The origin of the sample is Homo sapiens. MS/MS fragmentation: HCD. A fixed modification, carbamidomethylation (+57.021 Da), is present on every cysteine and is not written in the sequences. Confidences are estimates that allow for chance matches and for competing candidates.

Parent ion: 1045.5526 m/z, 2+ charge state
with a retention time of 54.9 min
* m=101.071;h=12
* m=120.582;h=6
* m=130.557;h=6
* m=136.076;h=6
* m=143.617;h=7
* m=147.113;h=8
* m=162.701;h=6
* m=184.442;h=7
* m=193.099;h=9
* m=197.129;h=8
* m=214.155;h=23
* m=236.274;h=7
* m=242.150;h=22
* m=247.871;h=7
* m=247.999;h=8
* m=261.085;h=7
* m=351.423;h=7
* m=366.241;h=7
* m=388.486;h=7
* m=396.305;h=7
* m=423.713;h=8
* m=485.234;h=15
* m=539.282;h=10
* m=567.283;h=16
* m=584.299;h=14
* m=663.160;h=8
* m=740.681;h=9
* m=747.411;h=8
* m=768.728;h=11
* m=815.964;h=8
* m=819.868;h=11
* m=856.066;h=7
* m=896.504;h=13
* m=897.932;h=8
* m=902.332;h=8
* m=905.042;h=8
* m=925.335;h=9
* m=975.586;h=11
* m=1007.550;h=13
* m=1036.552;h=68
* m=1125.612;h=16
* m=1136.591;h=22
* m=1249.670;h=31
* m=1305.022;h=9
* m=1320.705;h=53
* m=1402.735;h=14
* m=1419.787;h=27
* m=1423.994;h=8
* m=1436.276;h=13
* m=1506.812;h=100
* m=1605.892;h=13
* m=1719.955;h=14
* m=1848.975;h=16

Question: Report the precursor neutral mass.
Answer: Neutral mass = 2 × (m/z − 1.00728) = 2089.091 Da.

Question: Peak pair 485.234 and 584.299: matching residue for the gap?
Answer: Difference 99.065, in line with valine (V) (residue mass 99.068).

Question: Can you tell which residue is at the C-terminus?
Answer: K = lysine.

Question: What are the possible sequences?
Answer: QLENVSVALEFLDRESIK [98%]

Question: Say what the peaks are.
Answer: 147.11 [y1], 747.41 [y6], 1007.55 [y8], 1136.59 [y9], 1249.67 [y10], 1320.71 [y11], 1419.79 [y12], 1506.81 [y13], 1605.89 [y14], 1719.96 [y15], 1848.98 [y16], 242.15 [b2], 485.23 [b4], 584.30 [b5], 1402.74 [y12-NH3], 567.28 [b5-NH3], 101.07 [a1], 214.16 [a2], 1036.55 [precursor-H2O++]

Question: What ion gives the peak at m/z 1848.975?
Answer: The signal at m/z 1848.975 corresponds to y16, namely the last 16 residues (ENVSVALEFLDRESIK), charge 1+.

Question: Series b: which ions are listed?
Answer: b2, b4 and b5.

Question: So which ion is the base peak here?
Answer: It is y13 at m/z 1506.812: the last 13 residues (SVALEFLDRESIK), charge 1+.